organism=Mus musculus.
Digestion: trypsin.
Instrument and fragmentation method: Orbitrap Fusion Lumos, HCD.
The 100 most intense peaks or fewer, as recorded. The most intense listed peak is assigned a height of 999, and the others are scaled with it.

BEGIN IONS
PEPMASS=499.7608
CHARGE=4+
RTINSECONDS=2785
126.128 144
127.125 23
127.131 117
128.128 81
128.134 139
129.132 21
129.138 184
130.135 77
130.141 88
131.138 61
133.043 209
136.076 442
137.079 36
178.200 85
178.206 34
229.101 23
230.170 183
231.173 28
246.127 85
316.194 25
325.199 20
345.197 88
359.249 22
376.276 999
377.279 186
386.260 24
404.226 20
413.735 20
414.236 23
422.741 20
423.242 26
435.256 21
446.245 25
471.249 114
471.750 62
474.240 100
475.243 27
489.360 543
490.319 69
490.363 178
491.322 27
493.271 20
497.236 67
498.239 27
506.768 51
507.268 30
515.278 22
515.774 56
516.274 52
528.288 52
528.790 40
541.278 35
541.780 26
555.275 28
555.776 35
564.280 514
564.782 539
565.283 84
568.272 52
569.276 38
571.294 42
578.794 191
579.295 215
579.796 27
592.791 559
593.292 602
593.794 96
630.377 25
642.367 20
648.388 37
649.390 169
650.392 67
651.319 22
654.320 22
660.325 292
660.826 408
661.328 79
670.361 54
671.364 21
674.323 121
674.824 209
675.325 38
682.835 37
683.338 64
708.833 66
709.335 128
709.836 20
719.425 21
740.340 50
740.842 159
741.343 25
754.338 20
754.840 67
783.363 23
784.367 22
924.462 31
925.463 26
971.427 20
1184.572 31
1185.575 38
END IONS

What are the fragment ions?
126.128 is reporter ion, 127.125 is reporter ion, 127.131 is reporter ion, 128.128 is reporter ion, 128.134 is reporter ion, 129.132 is reporter ion, 129.138 is reporter ion, 130.135 is reporter ion, 130.141 is reporter ion, 131.138 is reporter ion, 133.043 is C(cam) immonium, 136.076 is Y immonium, 137.079 is Y immonium isotope, 230.170 is tag ion, 231.173 is tag ion isotope, 325.199 is y3++, 345.197 is b1, 359.249 is y1-NH3, 376.276 is y1, 377.279 is y1 isotope, 413.735 is b5++, 446.245 is a2, 471.249 is b6++, 471.750 is b6++ isotope, 474.240 is b2, 475.243 is b2 isotope, 489.360 is y2, 490.363 is y2 isotope, 506.768 is b7++, 507.268 is b7++ isotope, 555.275 is b8-H2O++, 555.776 is b8-H2O++ isotope, 564.280 is b8++, 564.782 is b8++ isotope, 565.283 is b8++ 2nd isotope, 571.294 is b3, 592.791 is b9++, 593.292 is b9++ isotope, 593.794 is b9++ 2nd isotope, 642.367 is a4, 649.390 is y3, 650.392 is y3 isotope, 654.320 is int. PVRDAN(+0.98), 670.361 is b4, 671.364 is b4 isotope, 674.323 is b10++, 754.338 is b11++, 924.462 is b6-NH3, 925.463 is b6-NH3 isotope, 1184.572 is b9, 1185.575 is b9 isotope

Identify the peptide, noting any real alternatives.
(+229.16)-DEPVRDAN(+0.98)GYC(+57.02)IK(+229.16) - confident

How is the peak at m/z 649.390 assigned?
That's y3 at m/z 649.390, in other words the last 3 residues (CIK), charge 1+.